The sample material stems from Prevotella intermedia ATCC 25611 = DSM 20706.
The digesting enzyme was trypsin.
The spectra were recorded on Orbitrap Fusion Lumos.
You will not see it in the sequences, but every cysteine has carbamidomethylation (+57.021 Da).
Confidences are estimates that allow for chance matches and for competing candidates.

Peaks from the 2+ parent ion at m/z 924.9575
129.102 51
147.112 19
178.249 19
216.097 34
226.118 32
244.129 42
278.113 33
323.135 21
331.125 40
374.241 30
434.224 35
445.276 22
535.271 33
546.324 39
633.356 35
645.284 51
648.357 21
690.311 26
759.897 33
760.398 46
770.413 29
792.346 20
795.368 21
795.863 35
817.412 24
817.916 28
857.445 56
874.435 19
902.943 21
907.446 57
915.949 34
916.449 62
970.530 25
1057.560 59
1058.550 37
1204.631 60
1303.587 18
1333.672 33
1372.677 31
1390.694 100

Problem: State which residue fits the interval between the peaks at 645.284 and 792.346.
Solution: Observed 147.062, residue mass 147.068, matched to phenylalanine (F).

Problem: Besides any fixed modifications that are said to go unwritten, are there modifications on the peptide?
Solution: No, none to report.

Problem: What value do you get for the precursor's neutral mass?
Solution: (m/z − 1.00728) × 2 = 1847.900 Da.

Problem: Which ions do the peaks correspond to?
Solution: 147.112 y1 +K | 374.241 y3 +NL | 445.276 y4 +A | 546.324 y5 +T | 633.356 y6 +S | 770.413 y7 +H | 857.445 y8 +S | 970.530 y9 +L | 1057.560 y10 +S | 1204.631 y11 +F | 1333.672 y12 +E | 1390.694 y13 +G | 759.897 y14++ +K | 817.412 y15++ +D | 874.435 y16++ +N | 216.097 b2 +TN | 331.125 b3 +D | 645.284 b6 +KGE | 792.346 b7 +F | 1303.587 b12 | 795.368 b15++ +TAN | 129.102 y1-H2O | 1372.677 y13-H2O | 915.949 p-H2O++ | 916.449 p-NH3++ | 244.129 DK internal | 760.398 y14++ isotope | 795.863 b15++ isotope | 817.916 y15++ isotope

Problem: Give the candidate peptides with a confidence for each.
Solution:
  TNDKGEFSLSHSTANLK (0.99)